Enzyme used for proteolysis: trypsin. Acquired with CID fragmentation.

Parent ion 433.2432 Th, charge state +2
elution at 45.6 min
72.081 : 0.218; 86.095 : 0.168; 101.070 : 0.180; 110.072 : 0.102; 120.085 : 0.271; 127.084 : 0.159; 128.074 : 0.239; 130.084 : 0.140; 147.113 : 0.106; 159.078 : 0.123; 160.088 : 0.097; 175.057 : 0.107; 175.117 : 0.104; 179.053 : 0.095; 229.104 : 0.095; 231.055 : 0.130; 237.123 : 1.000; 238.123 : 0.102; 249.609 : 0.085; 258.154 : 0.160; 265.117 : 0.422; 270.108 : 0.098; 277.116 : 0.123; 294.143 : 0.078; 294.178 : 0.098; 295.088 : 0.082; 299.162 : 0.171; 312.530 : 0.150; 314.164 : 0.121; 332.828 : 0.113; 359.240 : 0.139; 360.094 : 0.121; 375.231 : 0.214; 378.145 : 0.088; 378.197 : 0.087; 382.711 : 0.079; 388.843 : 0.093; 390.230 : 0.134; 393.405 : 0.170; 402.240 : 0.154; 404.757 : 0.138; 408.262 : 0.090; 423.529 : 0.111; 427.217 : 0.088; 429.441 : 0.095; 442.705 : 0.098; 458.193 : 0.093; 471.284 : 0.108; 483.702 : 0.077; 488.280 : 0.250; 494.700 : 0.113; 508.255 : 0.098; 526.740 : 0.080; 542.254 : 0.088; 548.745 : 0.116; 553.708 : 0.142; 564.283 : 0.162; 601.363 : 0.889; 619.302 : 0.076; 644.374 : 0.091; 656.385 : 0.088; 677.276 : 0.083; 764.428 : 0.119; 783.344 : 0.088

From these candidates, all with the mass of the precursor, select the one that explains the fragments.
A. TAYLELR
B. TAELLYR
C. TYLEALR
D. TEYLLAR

(C)

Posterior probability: 0.95
Ions assigned:
- Imm-L/I, 86.095
- y1, 175.117
- a2, 237.123
- b2, 265.117
- y3, 359.240
- b3, 378.197
- y6++, 382.711
- y4, 488.280
- y5, 601.363
- y6, 764.428